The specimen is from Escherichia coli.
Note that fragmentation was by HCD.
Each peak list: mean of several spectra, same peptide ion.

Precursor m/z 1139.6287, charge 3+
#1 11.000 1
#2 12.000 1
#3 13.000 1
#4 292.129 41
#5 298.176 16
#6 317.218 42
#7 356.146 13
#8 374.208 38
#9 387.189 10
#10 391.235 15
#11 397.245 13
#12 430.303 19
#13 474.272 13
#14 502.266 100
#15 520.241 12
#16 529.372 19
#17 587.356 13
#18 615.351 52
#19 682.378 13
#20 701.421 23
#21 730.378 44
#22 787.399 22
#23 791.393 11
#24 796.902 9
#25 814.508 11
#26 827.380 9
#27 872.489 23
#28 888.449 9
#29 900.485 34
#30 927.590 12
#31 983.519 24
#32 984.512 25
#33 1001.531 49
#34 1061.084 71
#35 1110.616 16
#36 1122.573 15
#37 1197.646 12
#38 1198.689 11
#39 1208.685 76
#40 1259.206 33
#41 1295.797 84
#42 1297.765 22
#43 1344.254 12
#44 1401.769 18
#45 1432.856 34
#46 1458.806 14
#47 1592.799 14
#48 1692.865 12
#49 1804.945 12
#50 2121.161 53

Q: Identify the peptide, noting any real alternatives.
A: PIYQIDGLTPVVPEESFVHPTAVLIGDVILGK (prob. 0.99)

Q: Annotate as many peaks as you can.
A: YQ internal (292.129), TPV internal (298.176), y(3) (317.218), PEE internal (356.146), b(3) (374.208), DGLT internal (387.189), TPVV internal (397.245), y(4) (430.303), a(4) (474.272), b(4) (502.266), YQID internal (520.241), y(5) (529.372), a(5) (587.356), b(5) (615.351), y(7) (701.421), b(6) (730.378), b(7) (787.399), y(8) (814.508), a(8) (872.489), b(8) (900.485), y(9) (927.590), b(9)-H2O (983.519), b(9)-NH3 (984.512), b(9) (1001.531), y(20) 2+ (1061.084), y(21) 2+ (1110.616), b(11) (1197.646), y(23) 2+ (1208.685), y(24) 2+ (1259.206), y(13) (1295.797), y(26) 2+ (1344.254), y(27) 2+ (1401.769), y(14) (1432.856), y(20) (2121.161)

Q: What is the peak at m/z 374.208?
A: Identity of m/z 374.208: b(3) - the first 3 residues (PIY), charge 1+.

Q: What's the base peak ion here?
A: What appears at m/z 502.266 is b(4), namely the first 4 residues (PIYQ), charge 1+.